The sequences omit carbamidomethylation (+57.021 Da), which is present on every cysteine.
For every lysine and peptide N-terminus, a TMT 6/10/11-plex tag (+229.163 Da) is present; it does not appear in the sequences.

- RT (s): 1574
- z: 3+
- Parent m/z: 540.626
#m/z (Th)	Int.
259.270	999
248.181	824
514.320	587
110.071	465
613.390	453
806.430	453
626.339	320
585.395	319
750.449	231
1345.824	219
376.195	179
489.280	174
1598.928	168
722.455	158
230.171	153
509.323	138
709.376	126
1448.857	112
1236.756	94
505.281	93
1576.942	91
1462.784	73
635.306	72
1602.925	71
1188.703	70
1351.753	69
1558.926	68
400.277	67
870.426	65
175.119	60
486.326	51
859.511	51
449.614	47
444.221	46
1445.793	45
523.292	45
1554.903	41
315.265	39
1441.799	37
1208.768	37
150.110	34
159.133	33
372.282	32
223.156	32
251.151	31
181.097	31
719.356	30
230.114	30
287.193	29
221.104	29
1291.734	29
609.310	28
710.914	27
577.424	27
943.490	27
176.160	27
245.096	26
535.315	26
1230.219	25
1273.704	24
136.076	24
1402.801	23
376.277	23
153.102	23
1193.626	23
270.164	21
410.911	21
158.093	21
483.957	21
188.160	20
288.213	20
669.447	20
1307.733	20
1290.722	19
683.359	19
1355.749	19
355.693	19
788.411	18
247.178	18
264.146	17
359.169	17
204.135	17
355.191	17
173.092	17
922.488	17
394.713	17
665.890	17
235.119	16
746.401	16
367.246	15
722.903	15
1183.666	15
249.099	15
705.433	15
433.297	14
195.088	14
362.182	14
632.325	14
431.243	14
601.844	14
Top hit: GLNVHPM[+15.9949]HIGGSR
P(correct): 99%
Explained intensity: 46%
Backbone bonds with an ion: 9 of 12
Source protein: UPF0173 metal-dependent hydrolase YtkL (ytkL, Q795U4)
Protein positions: 82-94
Organism: Bacillus subtilis
Measured neutral mass: 1618.856 Da
Fragment assignments:
110.07: imm H
158.09: y1-NH3
175.12: y1
230.17: cleaved tag
287.19: b1
359.17: y4-NH3
372.28: a2
376.20: y4
400.28: b2
486.33: a3
489.28: y5
514.32: b3
585.40: a4
609.31: y6-NH3
613.39: b4
626.34: y6
709.38: y7-CH4SO
722.46: a5
750.45: b5
806.43: y8-CH4SO
870.43: y8
943.49: y9-CH4SO

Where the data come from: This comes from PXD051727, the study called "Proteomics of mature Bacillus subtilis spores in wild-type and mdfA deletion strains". This one is from Bacillus subtilis PY79. Sample details: strain: PY79; material: mature spores; extract: high pH reversed-phase peptide fraction; fraction: 8. The proteins were cleaved with trypsin. Mass spectrometer: Orbitrap Fusion.